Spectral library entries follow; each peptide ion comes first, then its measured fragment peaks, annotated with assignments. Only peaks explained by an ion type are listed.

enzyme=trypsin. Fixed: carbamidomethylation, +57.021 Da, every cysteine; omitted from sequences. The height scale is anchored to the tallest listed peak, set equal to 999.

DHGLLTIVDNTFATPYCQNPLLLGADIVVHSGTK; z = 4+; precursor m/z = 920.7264
225.090; 233 [a2]
253.084; 388 [b2]
310.107; 322 [b3]
392.209; 336 [y4]
421.147; 246 [internal PYC]
423.194; 510 [b4]
511.256; 118 [y5-H2O]
529.266; 588 [y5]
536.292; 146 [b5]
549.209; 143 [internal PYCQ]
619.327; 255 [b6-H2O]
628.340; 398 [y6]
637.325; 253 [b6]
663.258; 409 [internal PYCQN]
722.415; 116 [a7]
727.420; 355 [y7]
732.406; 419 [b7-H2O]
750.418; 459 [b7]
840.494; 215 [y8]
849.495; 325 [b8]
937.512; 115 [y9-H2O]
955.513; 115 [y9]
964.513; 339 [b9]
1026.571; 143 [y10]
1065.581; 105 [y11-H2O]
1083.584; 999 [y11]
1091.607; 158 [y20²⁺]
1161.585; 482 [b11-H2O]
1179.601; 107 [b11]
1179.635; 99 [y12-NH3]
1196.666; 577 [y12]
1309.649; 134 [b12-NH3]
1309.768; 140 [y13]
1480.742; 108 [b14-H2O]
2142.994; 110 [b19-H2O]
2182.125; 602 [y20]
P(correct): 99%